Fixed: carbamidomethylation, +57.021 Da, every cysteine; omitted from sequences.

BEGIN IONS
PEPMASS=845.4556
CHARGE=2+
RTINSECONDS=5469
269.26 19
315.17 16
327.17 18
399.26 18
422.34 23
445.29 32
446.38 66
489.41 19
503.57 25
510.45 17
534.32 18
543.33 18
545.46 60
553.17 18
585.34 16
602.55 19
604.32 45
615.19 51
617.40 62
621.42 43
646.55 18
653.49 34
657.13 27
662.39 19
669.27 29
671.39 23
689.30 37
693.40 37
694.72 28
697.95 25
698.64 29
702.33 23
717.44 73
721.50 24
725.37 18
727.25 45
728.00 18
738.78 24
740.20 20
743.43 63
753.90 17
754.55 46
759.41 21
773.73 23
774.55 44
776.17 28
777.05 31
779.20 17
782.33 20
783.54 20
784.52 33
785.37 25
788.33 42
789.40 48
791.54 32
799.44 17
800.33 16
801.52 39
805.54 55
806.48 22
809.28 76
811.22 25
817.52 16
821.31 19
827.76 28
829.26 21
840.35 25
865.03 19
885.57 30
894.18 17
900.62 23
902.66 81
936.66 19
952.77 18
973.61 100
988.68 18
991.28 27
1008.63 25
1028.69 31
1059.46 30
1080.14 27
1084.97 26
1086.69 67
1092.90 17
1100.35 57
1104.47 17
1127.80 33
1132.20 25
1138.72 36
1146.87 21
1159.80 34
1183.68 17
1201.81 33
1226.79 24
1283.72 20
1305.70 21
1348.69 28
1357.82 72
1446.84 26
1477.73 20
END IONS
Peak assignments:
* 446.38 = y4
* 545.46 = y5 +V
* 646.55 = y6 +T
* 774.55 = y7 +Q
* 902.66 = y8 +Q
* 973.61 = y9 +A
* 1086.69 = y10 +L
* 1201.81 = y11 +D
* 1348.69 = y12 +F
* 1477.73 = y13 +E
* 489.41 = b4
* 604.32 = b5 +D
* 717.44 = b6 +L
* 1357.82 = b12
* 1183.68 = y11-H2O
* 1226.79 = b11-H2O
Best hit: IVEFDLAQQTVIDAK
Assignment confidence: high
PTMs: none
Chemical formula: C76H124N18O25
Mass error: -1.1 ppm
Bond coverage: 11 of 14

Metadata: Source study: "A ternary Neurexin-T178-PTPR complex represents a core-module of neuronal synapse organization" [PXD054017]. The study's record names Mus musculus and Rattus norvegicus. The sample: material: brain membrane fraction; treatment: affinity purification with anti-NRX1-3; method: Orbitrap Elite, CID top10. The protein sample was treated with trypsin for digestion. MS/MS fragmentation: CID. MS2 resolution: low (0.5 m/z tolerance).